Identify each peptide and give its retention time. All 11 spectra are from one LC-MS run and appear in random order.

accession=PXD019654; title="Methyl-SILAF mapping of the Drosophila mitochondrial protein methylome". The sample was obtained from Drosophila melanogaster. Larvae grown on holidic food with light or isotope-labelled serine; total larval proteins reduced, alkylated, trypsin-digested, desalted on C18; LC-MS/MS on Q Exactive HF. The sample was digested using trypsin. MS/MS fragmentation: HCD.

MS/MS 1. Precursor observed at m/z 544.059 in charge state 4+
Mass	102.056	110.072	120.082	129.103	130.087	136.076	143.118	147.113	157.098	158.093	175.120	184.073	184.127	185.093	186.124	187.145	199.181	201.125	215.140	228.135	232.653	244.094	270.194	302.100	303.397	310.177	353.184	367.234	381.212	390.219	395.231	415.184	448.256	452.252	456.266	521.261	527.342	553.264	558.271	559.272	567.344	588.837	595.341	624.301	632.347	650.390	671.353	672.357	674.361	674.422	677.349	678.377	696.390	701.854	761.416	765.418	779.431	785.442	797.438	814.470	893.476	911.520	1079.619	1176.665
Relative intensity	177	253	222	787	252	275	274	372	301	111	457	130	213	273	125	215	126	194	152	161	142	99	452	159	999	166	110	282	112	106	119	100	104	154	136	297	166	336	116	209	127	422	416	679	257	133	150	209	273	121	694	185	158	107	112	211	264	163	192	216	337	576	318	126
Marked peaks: 102.06 (E immonium), 129.10 (y1-H2O+), 130.09 (y1-NH3+), 147.11 (y1+), 175.12 (b3-H2O++), 184.13 (b3++), 232.65 (b4++), 270.19 (b2+), 353.18 (internal SPPA), 390.22 (b7-H2O++), 395.23 (internal ISPP), 452.25 (internal PPKE), 456.27 (y8++), 567.34 (a5+), 588.84 (y11++), 595.34 (b5+), 678.38 (b6-H2O+), 696.39 (b6+), 779.43 (b7-H2O+), 797.44 (b7+), 814.47 (y7+), 911.52 (y8+), 1079.62 (y10+), 1176.67 (y11+)
Putative IDs:
#1 RLPPMTTISPPAPPKEEAIK - very strong
Elution time: 92.1 minutes

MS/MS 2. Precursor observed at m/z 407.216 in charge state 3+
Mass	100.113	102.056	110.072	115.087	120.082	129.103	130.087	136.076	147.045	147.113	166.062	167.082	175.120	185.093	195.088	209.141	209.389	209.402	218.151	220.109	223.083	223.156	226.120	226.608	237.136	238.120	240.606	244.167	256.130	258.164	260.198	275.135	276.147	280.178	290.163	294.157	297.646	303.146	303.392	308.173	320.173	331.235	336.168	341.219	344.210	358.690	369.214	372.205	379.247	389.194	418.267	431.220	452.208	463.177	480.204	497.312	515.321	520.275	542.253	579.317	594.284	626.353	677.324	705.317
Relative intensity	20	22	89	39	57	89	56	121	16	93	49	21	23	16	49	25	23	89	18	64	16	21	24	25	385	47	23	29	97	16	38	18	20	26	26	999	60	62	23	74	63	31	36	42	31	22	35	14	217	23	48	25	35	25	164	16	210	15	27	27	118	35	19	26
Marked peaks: 129.10 (y1-H2O+), 130.09 (y1-NH3+), 136.08 (Y immonium), 147.11 (y1+), 238.12 (internal PSA-H2O), 240.61 (b3++), 256.13 (internal PSA), 258.16 (y5++), 260.20 (y2+), 303.15 (b2-NH3+), 320.17 (b2+), 331.24 (y3+), 369.21 (internal PSAL), 418.27 (y4+), 452.21 (a3+), 463.18 (b3-NH3+), 480.20 (b3+), 497.31 (y5-H2O+), 515.32 (y5+), 520.28 (y9-NH3++), 542.25 (internal RC(cam)PQ), 626.35 (y6-NH3+), 677.32 (a5+), 705.32 (b5+)
Putative IDs:
#1 YRC(cam)PQPSALK - very strong
Elution time: 56.8 minutes

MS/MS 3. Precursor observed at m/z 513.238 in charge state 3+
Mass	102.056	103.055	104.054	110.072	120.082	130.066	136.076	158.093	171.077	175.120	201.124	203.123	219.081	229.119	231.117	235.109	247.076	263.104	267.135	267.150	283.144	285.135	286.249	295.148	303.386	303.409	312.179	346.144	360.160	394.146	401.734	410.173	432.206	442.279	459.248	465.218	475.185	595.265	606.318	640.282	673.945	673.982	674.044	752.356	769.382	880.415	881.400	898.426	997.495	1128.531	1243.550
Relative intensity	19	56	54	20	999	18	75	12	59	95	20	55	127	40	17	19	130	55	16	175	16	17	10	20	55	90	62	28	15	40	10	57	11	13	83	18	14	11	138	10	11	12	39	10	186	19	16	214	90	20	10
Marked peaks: 102.06 (E immonium), 104.05 (M immonium), 110.07 (H immonium), 120.08 (F immonium), 136.08 (Y immonium), 158.09 (y1-NH3+), 175.12 (y1+), 201.12 (internal VE-CO), 203.12 (internal MV-CO), 219.08 (internal DM-CO), 229.12 (internal VE), 231.12 (internal MV), 235.11 (internal FD-CO), 247.08 (internal DM), 263.10 (internal FD), 267.15 (a2+), 285.14 (internal FH), 295.15 (b2+), 312.18 (y2+), 346.14 (internal DMV), 360.16 (internal MVE), 394.15 (internal FDM), 410.17 (b3+), 432.21 (internal FFH), 459.25 (y3+), 475.19 (internal DMVE), 606.32 (y4+), 640.28 (b5+), 752.36 (y5-NH3+), 769.38 (y5+), 880.42 (y6-H2O+), 881.40 (y6-NH3+), 898.43 (y6+), 997.50 (y7+), 1128.53 (y8+)
Putative IDs:
#1 FFDMVEYFFHR - very strong
Elution time: 142.0 minutes

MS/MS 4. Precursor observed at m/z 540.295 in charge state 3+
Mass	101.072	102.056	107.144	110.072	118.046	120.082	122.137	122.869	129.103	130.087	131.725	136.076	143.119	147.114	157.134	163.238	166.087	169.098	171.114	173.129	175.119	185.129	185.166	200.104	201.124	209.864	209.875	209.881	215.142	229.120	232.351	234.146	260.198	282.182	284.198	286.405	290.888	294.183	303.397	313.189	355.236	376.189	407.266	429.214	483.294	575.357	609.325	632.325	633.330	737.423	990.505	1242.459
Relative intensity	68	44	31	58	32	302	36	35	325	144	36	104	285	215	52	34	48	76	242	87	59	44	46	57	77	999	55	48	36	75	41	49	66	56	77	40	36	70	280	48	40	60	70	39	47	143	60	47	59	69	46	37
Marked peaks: 101.07 (Q immonium), 120.08 (F immonium), 129.10 (y1-H2O+), 130.09 (y1-NH3+), 143.12 (a2+), 147.11 (y1+), 171.11 (b2+), 282.18 (internal PAL), 284.20 (b3+), 294.18 (y2+), 313.19 (internal LAQ), 355.24 (b4+), 407.27 (y3+), 483.29 (b5+), 575.36 (y5+)
Putative IDs:
#1 AVLAQFADNNPALFK - very strong
Elution time: 117.3 minutes

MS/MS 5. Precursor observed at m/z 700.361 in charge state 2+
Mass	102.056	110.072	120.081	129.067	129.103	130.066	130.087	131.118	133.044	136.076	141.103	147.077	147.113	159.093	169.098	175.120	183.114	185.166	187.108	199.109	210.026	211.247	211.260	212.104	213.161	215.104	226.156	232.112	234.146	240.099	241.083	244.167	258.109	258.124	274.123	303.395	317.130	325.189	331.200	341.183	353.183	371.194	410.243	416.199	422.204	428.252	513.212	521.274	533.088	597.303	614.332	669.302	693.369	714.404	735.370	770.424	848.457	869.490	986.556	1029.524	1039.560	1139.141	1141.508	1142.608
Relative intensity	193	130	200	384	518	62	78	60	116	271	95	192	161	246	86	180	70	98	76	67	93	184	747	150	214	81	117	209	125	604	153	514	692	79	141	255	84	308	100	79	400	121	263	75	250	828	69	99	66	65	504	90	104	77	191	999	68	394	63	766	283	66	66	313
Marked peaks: 102.06 (a1+), 129.10 (y1-H2O+), 130.09 (y1-NH3+), 133.04 (C(cam) immonium), 147.11 (y1+), 159.09 (W immonium), 226.16 (y2-H2O+), 240.10 (b2-H2O+), 241.08 (b2-NH3+), 244.17 (y2+), 258.11 (b2+), 274.12 (internal IC(cam)), 317.13 (internal C(cam)VG), 331.20 (y3+), 353.18 (b3-H2O+), 371.19 (b3+), 410.24 (y4-H2O+), 416.20 (internal C(cam)VGV), 428.25 (y4+), 513.21 (b4-H2O+), 597.30 (y5-NH3+), 614.33 (y5+), 669.30 (b6-H2O+), 770.42 (y7+), 869.49 (y8+), 1029.52 (y9+), 1142.61 (y10+)
Putative IDs:
#1 EQIC(cam)VGVWPSPK - very strong
Elution time: 103.1 minutes

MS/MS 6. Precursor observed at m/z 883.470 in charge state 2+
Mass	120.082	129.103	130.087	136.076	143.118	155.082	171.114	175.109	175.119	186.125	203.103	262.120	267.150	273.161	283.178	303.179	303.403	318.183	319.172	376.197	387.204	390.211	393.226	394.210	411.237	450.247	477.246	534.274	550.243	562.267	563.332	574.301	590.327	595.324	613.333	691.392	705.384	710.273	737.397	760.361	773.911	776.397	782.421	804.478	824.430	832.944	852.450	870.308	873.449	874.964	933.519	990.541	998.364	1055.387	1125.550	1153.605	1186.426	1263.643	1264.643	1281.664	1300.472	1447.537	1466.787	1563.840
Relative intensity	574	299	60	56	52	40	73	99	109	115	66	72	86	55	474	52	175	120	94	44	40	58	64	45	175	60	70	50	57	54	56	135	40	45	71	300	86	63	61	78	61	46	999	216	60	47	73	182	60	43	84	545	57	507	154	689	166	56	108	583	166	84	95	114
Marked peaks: 120.08 (F immonium), 136.08 (Y immonium), 143.12 (internal IG-CO), 155.08 (internal PG), 171.11 (internal IG), 175.11 (a2+), 175.12 (y1+), 186.13 (internal GK), 203.10 (b2+), 283.18 (internal PGK), 303.18 (y3+), 318.18 (internal LFG), 411.24 (internal PGKQ), 450.25 (y4+), 477.25 (internal GKQY), 563.33 (y5+), 574.30 (internal PGKQY), 595.32 (b6-H2O+), 613.33 (b6+), 691.39 (y7+), 705.38 (y13++), 773.91 (y15-NH3++), 776.40 (b7+), 782.42 (y15++), 804.48 (y8+), 824.43 (y16-NH3++), 832.94 (y16++), 874.96 (parent-NH3++), 933.52 (y9+), 990.54 (y10+), 1153.61 (y11+), 1263.64 (y12-H2O+), 1264.64 (y12-NH3+), 1281.66 (y12+), 1466.79 (y14+), 1563.84 (y15+)
Putative IDs:
#1 TTPGKQYGEIGALFGAR - very strong
Elution time: 113.6 minutes

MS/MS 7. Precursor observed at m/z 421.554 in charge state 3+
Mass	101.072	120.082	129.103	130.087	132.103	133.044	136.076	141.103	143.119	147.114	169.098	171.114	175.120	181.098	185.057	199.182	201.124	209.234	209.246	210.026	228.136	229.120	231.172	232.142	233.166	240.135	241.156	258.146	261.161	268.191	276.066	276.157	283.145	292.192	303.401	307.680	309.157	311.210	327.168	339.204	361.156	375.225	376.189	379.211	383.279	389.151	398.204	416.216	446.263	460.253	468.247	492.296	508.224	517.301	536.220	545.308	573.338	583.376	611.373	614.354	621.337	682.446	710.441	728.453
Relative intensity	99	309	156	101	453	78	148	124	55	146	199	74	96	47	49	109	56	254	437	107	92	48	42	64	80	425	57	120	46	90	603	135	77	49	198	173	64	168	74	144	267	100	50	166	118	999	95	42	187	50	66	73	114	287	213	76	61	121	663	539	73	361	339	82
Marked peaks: 120.08 (F immonium), 129.10 (y1-H2O+), 130.09 (y1-NH3+), 133.04 (a1+), 147.11 (y1+), 240.14 (internal PAA), 258.15 (y2-H2O+), 276.07 (b2+), 276.16 (y2+), 307.68 (y6++), 339.20 (internal PAAV), 361.16 (a3+), 375.23 (y3+), 376.19 (internal DIF), 389.15 (b3+), 446.26 (y4+), 468.25 (internal PAAVE), 508.22 (a4+), 517.30 (y5+), 536.22 (b4+), 614.35 (y6+)
Putative IDs:
#1 C(cam)DIFIPAAVEK - very strong
Elution time: 104.3 minutes

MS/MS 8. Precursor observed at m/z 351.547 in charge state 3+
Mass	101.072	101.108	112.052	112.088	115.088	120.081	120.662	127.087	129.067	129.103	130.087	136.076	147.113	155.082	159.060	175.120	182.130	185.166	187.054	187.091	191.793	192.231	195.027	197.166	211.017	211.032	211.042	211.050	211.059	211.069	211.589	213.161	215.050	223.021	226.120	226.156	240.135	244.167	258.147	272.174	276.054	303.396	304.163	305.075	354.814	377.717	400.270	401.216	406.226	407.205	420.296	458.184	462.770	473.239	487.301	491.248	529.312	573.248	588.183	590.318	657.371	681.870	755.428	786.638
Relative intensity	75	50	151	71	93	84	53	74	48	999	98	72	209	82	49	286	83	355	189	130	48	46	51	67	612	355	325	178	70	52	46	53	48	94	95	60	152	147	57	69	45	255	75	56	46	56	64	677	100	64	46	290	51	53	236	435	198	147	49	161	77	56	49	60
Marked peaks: 101.07 (Q immonium), 101.11 (a1+), 112.09 (R-NH3 immonium), 175.12 (y1+), 304.16 (y2+), 377.72 (y6++), 401.22 (y3+), 406.23 (y7++), 462.77 (y8++), 529.31 (y4+), 657.37 (y5+)
Putative IDs:
#1 KLGPQKPER - very strong
Elution time: 36.2 minutes

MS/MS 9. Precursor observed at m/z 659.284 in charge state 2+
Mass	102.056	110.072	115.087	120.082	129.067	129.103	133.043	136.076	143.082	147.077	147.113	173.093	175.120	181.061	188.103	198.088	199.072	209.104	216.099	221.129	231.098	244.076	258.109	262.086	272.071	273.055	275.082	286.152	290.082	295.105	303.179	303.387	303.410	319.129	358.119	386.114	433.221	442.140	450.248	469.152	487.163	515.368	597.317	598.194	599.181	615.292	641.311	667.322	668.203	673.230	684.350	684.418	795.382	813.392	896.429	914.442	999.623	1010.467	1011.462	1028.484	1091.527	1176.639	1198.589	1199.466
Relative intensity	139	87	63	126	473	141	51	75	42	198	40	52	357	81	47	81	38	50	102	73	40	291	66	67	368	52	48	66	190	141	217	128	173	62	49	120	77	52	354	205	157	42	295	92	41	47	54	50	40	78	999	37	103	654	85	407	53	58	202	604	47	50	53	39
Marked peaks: 102.06 (a1+), 120.08 (F immonium), 133.04 (C(cam) immonium), 175.12 (y1+), 188.10 (internal NT-CO), 198.09 (internal NT-H2O), 216.10 (internal NT), 231.10 (internal TE), 262.09 (a2+), 272.07 (b2-H2O+), 275.08 (internal C(cam)N), 286.15 (y2-NH3+), 290.08 (b2+), 303.18 (y2+), 386.11 (b3-H2O+), 433.22 (y3-NH3+), 450.25 (y3+), 487.16 (b4-H2O+), 597.32 (y4+), 667.32 (y5-NH3+), 684.35 (y5+), 795.38 (y6-H2O+), 813.39 (y6+), 896.43 (y7-H2O+), 914.44 (y7+), 1010.47 (y8-H2O+), 1011.46 (y8-NH3+), 1028.48 (y8+)
Putative IDs:
#1 EC(cam)NTESFFQR - very strong
Elution time: 84.8 minutes

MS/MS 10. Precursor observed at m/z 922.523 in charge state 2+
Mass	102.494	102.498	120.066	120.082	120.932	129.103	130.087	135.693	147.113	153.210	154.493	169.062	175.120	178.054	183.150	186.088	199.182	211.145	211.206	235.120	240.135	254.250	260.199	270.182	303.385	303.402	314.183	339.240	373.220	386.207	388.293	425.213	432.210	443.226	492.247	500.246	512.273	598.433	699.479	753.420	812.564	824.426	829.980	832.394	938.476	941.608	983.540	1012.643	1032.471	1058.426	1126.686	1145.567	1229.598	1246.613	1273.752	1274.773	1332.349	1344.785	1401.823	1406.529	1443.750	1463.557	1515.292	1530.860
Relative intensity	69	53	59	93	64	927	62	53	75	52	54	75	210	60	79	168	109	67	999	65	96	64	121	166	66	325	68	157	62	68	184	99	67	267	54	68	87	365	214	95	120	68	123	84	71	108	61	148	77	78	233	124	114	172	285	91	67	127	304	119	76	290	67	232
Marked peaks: 120.08 (F immonium), 129.10 (y1-H2O+), 130.09 (y1-NH3+), 147.11 (y1+), 169.06 (b2-NH3+), 183.15 (internal PI-CO), 186.09 (b2+), 211.15 (internal PI), 260.20 (y2+), 314.18 (b3+), 339.24 (internal PIK), 386.21 (internal QKE), 388.29 (y3+), 425.21 (b4-H2O+), 443.23 (b4+), 500.25 (b5+), 598.43 (y5+), 699.48 (y6+), 812.56 (y7+), 829.98 (y15++), 832.39 (b8+), 941.61 (y8+), 1012.64 (y9+), 1032.47 (b10+), 1126.69 (y10+), 1145.57 (b11+), 1246.61 (b12+), 1273.75 (y11+), 1344.79 (y12+), 1401.82 (y13+), 1530.86 (y14+)
Putative IDs:
#1 GQKEGAFNAEITPIKLK - very strong
Looks chimeric with: VGLIGSC(cam)TNSSYEDMGR/2 at m/z 923.41, with 175.12 (y1+), 270.18 (b3+), 1058.43 (y9+), 1406.53 (y12+), 1463.56 (y13+)
Elution time: 93.4 minutes

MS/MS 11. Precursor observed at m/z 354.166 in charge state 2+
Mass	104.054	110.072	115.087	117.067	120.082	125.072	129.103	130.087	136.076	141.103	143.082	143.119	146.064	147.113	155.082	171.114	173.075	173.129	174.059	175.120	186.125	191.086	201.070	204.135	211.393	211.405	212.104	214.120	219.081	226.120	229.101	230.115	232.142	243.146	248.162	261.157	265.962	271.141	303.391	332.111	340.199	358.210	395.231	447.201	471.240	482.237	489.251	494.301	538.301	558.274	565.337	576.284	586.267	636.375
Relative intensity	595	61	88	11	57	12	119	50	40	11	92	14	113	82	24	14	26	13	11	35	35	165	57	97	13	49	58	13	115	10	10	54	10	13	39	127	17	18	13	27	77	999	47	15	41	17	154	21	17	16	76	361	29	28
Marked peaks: 104.05 (M immonium), 129.10 (y1-H2O+), 130.09 (y1-NH3+), 147.11 (y1+), 155.08 (internal PG), 186.13 (y2-H2O+), 191.09 (a2+), 201.07 (b2-H2O+), 204.14 (y2+), 212.10 (internal PGG), 219.08 (b2+), 229.10 (internal MP), 243.15 (y3-H2O+), 261.16 (y3+), 332.11 (b3-H2O+), 340.20 (y4-H2O+), 358.21 (y4+), 489.25 (y5+), 558.27 (y6-H2O+), 576.28 (y6+)
Putative IDs:
#1 MSMPGGK - very strong
Elution time: 53.1 minutes